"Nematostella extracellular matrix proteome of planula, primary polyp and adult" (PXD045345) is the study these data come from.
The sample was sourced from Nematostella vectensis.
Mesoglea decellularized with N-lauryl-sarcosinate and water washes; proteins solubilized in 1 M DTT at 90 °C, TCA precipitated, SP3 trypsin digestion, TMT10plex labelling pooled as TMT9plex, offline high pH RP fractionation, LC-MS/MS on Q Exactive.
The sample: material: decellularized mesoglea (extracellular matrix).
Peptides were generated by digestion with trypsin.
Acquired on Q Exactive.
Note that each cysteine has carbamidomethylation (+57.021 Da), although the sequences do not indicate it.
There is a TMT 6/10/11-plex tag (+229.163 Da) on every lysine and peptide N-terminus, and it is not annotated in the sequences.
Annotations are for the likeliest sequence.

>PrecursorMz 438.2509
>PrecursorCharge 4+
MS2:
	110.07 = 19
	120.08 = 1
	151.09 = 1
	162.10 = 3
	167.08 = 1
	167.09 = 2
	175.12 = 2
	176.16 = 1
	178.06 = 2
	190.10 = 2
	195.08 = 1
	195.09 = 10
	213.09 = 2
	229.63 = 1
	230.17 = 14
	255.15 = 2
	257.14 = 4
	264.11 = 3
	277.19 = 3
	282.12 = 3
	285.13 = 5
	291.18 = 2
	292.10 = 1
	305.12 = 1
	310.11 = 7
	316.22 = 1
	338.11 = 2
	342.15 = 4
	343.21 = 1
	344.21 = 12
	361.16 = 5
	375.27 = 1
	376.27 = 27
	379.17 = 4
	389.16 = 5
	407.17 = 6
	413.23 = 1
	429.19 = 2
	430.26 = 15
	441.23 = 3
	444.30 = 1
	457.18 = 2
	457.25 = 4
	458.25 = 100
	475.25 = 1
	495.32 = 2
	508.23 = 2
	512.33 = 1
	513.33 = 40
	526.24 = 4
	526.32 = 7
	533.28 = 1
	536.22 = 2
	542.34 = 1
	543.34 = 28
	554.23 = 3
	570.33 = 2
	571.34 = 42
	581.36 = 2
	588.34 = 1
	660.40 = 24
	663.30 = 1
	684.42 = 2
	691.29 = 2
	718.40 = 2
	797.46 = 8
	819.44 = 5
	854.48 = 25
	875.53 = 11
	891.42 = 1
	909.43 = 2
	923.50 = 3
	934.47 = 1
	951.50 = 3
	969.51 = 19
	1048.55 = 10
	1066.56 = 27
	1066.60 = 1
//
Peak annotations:
mz,ion
376.27,y(1)
513.33,y(2)
660.40,y(3)
797.46,y(4)
854.48,y(5)
969.51,y(6)
1066.56,y(7)
344.21,b(1)
458.25,b(2)
571.34,b(3)
684.42,b(4)
495.32,y(2)-H2O
441.23,b(2)-NH3
316.22,a(1)
430.26,a(2)
543.34,a(3)
167.09,internal GH-CO
195.09,internal GH
213.09,internal PN[Deamidated]
257.14,internal HF-CO
285.13,internal HF
310.11,internal N[Deamidated]GH
342.15,internal GHF
407.17,internal PN[Deamidated]GH
457.18,internal N[Deamidated]GHF
554.23,internal PN[Deamidated]GHF
691.29,internal PN[Deamidated]GHFH
110.07,imm H
120.08,imm F
230.17,intact tag
Candidate: NNIIPN[Deamidated]GHFHK
How sure: 99%
Mods: deamidation on N6 | Elemental formula: C74[13C]8H126N20[15N]2O20 | Bond coverage: 10 of 10 | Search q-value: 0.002 | Measured neutral mass: 1748.974 Da